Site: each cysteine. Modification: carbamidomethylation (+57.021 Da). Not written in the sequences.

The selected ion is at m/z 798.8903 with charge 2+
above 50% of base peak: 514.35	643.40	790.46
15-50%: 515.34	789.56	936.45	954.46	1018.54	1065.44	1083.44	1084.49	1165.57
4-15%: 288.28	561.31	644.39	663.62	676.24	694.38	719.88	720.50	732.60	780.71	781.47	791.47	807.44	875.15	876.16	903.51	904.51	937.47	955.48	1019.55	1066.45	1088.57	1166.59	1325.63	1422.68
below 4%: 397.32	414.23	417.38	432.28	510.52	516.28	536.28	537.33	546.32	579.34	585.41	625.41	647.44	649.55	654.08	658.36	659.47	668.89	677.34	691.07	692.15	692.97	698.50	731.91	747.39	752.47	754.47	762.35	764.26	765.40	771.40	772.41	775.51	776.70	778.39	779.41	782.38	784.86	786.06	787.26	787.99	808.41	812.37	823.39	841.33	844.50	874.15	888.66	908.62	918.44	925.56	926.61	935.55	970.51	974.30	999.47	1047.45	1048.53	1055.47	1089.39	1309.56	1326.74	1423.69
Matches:
1. GTLCFDLFEPEIR - very strong
Modified residues: only the fixed ones | Theoretical neutral mass: 1595.7654 Da | Order not shown by the fragments: G1-T2, P10-E11
Peaks accounted for:
288.28: y2
514.35: y4
515.34: y4 isotope
561.31: b5-H2O
579.34: b5
625.41: y5-H2O
643.40: y5
644.39: y5 isotope
663.62: y10 2+
676.24: b6-H2O
677.34: b6-H2O isotope
694.38: b6
719.88: y11 2+
790.46: y6
791.47: y6 isotope
807.44: b7
808.41: b7 isotope
903.51: y7
904.51: y7 isotope
936.45: b8-H2O
954.46: b8
955.48: b8 isotope
1018.54: y8
1019.55: y8 isotope
1065.44: b9-H2O
1066.45: b9-H2O isotope
1083.44: b9
1084.49: b9 isotope
1165.57: y9
1166.59: y9 isotope
1325.63: y10
1326.74: y10 isotope
1422.68: b12
1423.69: b12 isotope

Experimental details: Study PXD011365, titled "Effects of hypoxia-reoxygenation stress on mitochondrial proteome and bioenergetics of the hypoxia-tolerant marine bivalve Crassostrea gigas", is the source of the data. Biological source: Magallana gigas. Experimental condition: material: gill mitochondria; extract: phosphoprotein-enriched mitochondrial proteins. The enzyme used for digestion was trypsin. Fragment masses are of low resolution, good to about 0.5 m/z.